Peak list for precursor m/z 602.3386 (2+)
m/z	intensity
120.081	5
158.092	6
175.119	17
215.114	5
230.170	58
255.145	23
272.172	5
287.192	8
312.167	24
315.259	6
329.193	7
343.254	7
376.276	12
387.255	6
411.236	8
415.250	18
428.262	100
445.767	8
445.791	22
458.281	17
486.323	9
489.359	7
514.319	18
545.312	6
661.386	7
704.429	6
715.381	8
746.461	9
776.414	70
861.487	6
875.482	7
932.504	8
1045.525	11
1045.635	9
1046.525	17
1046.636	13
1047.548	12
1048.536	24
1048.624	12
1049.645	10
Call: (tmt)-GQVFDVGPR
Certainty: firm
Alternative assignments: none found
Modified residues: a TMT 6/10/11-plex tag on the N-terminus | Elemental formula: C51[13C]4H87N14[15N]O15 | Intensity explained: 64% | Cleavages seen: 8 of 8 | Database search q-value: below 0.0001 | From protein: Mitogen-activated protein kinase 1 (Mapk1, P63086) | Position in protein: 14-22 | Observed mass: 1202.663 Da
Fragment ions:
- imm. F, 120.081
- y1-NH3+, 158.092
- y1+, 175.119
- tag ion, 230.170
- y2-NH3+, 255.145
- y2+, 272.172
- b1+, 287.192
- y3-NH3+, 312.167
- y3+, 329.193
- a2+, 387.255
- y4-NH3+, 411.236
- b2+, 415.250
- y4+, 428.262
- a3+, 486.323
- b3+, 514.319
- b4+, 661.386
- b5+, 776.414
- b6+, 875.482
- b7+, 932.504

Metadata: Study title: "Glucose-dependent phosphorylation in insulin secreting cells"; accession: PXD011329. Organism of origin: Rattus norvegicus. The sample: strain: INS-1E; material: cell lysate; medium: Krebs-Ringer bicarbonate HEPES buffer; multiplexed conditions: high glucose 16.7 mM and low glucose 2.5 mM at 5, 30 and 60 min. Protein cleavage by trypsin. Acquired on LTQ Orbitrap Elite.